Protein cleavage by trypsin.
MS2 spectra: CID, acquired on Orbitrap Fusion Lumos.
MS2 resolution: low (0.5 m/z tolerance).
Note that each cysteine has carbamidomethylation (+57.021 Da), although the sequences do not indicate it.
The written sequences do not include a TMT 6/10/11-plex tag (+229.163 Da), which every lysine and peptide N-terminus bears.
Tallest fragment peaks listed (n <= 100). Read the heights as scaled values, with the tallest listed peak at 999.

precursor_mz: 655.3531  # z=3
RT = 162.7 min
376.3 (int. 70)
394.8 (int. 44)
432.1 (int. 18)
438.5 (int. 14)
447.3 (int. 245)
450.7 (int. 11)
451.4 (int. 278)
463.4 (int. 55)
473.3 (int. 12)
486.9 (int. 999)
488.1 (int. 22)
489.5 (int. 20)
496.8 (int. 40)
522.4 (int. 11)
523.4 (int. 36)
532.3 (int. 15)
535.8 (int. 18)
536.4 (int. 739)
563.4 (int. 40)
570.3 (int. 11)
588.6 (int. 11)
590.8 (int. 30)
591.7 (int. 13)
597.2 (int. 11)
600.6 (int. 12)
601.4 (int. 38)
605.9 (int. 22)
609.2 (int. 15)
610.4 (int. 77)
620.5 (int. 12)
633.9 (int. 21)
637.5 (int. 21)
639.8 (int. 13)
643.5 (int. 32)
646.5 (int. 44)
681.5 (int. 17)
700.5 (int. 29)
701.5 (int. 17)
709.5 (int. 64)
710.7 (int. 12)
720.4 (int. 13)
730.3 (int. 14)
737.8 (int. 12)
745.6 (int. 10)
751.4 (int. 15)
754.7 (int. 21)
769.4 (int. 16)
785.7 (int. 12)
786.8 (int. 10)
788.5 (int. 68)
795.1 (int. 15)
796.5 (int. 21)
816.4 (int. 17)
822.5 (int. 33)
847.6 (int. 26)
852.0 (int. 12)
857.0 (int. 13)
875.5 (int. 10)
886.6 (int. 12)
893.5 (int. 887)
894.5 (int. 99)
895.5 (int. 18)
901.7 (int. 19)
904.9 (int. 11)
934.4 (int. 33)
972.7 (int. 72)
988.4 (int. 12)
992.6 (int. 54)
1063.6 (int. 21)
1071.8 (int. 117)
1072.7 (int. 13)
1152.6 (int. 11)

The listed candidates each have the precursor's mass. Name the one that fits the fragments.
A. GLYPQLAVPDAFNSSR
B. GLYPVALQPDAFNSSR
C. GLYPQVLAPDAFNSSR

Answer A: GLYPQLAVPDAFNSSR.

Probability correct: 0.99
Annotated peaks:
y(8)^2	447.3
b(6)^2	451.4
y(4)	463.4
b(7)^2	486.9
y(9)^2	496.8
y(10)-H2O^2	523.4
b(8)^2	536.4
b(3)	563.4
y(5)	610.4
b(5)	788.5
y(7)	796.5
y(8)	893.5
y(8) iso1	894.5
b(7)	972.7
y(9)	992.6
y(10)	1063.6
b(8)	1071.8
b(8) iso1	1072.7